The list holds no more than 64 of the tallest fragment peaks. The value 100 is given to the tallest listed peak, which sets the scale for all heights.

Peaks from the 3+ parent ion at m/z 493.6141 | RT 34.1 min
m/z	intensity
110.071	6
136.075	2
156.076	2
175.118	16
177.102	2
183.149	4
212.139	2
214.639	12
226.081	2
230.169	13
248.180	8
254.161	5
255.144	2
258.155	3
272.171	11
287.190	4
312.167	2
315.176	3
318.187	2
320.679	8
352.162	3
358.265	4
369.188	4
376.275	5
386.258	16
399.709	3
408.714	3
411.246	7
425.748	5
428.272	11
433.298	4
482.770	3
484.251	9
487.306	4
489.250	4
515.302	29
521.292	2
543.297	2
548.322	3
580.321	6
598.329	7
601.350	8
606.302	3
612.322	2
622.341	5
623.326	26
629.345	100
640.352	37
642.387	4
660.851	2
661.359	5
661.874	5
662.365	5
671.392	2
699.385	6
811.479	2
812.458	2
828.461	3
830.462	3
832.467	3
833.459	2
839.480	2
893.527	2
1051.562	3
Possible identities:
  [+229.1629]-GVENPLPDRPR, 99%
Monoisotopic mass: 1477.8204 Da | Error: +0.0 ppm | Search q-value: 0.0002 | Taxon: Mus musculus | Measured neutral mass: 1477.820 Da
Peaks accounted for:
110.071	6	n/a
136.075	2	n/a
156.076	2	n/a
175.118	16	y1
177.102	2	n/a
183.149	4	n/a
212.139	2	n/a
214.639	12	y3^2
226.081	2	n/a
230.169	13	cleaved tag
248.180	8	n/a
254.161	5	y2-H2O
255.144	2	y2-NH3
258.155	3	n/a
272.171	11	y2
287.190	4	b1
312.167	2	y5-NH3^2
315.176	3	n/a
318.187	2	n/a
320.679	8	y5^2
352.162	3	n/a
358.265	4	a2
369.188	4	internal PDR
376.275	5	n/a
386.258	16	b2
399.709	3	n/a
408.714	3	n/a
411.246	7	y3-NH3
425.748	5	y7^2
428.272	11	y3
433.298	4	n/a
482.770	3	y8^2
484.251	9	n/a
487.306	4	a3
489.250	4	n/a
515.302	29	b3
521.292	2	n/a
543.297	2	y4
548.322	3	n/a
580.321	6	n/a
598.329	7	n/a
601.350	8	a4
606.302	3	n/a
612.322	2	b4-NH3
622.341	5	y5-H2O
623.326	26	y5-NH3
629.345	100	b4
640.352	37	y5
642.387	4	n/a
660.851	2	n/a
661.359	5	n/a
661.874	5	n/a
662.365	5	n/a
671.392	2	n/a
699.385	6	n/a
811.479	2	n/a
812.458	2	n/a
828.461	3	n/a
830.462	3	n/a
832.467	3	n/a
833.459	2	y7-NH3
839.480	2	b6
893.527	2	n/a
1051.562	3	b8

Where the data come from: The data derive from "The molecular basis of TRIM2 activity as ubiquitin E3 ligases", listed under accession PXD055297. Organisms in this study: Homo sapiens and Mus musculus. The proteins had been digested by trypsin. The method of fragmentation was HCD.